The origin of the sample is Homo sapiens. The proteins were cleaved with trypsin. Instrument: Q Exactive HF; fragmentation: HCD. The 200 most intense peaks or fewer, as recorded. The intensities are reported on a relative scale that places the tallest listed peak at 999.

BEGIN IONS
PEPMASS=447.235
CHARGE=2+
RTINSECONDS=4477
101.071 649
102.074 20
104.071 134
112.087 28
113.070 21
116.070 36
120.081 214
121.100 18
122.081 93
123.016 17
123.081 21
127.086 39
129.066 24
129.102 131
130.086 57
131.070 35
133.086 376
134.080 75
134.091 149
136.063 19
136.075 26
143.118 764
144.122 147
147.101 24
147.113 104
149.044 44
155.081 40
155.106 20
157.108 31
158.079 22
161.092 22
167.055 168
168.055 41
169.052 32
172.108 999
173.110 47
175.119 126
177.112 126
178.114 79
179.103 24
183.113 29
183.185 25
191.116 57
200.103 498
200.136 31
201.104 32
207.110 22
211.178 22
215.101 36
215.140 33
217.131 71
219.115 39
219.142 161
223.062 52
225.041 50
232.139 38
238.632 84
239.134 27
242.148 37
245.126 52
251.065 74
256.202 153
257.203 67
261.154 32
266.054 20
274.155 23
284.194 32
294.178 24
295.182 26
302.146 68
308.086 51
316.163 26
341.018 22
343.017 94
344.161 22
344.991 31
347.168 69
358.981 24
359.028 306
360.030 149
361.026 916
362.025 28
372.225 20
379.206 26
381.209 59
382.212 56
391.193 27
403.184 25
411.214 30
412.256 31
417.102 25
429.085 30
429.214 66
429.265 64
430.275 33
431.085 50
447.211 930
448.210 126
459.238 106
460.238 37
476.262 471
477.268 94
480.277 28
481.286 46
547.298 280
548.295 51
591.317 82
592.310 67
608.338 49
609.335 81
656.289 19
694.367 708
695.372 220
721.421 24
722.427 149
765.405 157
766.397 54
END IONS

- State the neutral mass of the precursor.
  Take the m/z, subtract 1.00728, multiply what remains by 2, and you get 892.455 Da.

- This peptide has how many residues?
  8 residues.

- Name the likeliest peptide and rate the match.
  {"(cam)-AAFAPFGR": 0.85}

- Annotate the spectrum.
  a(1) = 101.071, a(1) 13C = 102.074, Imm-R-NH3 = 112.087, Imm-F = 120.081, b(1) = 129.066, y(1)-H2O = 157.108, a(2) = 172.108, a(2) 13C = 173.110, y(1) = 175.119, b(2) = 200.103, b(2) 13C = 201.104, internal-PF-CO = 217.131, y(2) = 232.139, y(4)²⁺ = 238.632, y(4)²⁺ 13C = 239.134, internal-PF = 245.126, y(5)²⁺ = 274.155, internal-FAP = 316.163, b(3) = 347.168, y(3) = 379.206, y(4)-NH3 = 459.238, y(4)-NH3 13C = 460.238, y(4) = 476.262, y(4) 13C = 477.268, y(5) = 547.298, y(6) = 694.367, y(6) 13C = 695.372, y(7) = 765.405

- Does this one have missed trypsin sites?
  None were missed.

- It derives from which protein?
  Cytotoxic granule associated RNA binding protein TIA1 (TIA1, P31483), residues 124 to 131.

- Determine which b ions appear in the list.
  b1, b2 and b3.

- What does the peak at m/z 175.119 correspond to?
  mz=175.119; ion=y(1); description=the last residue (R), charge 1+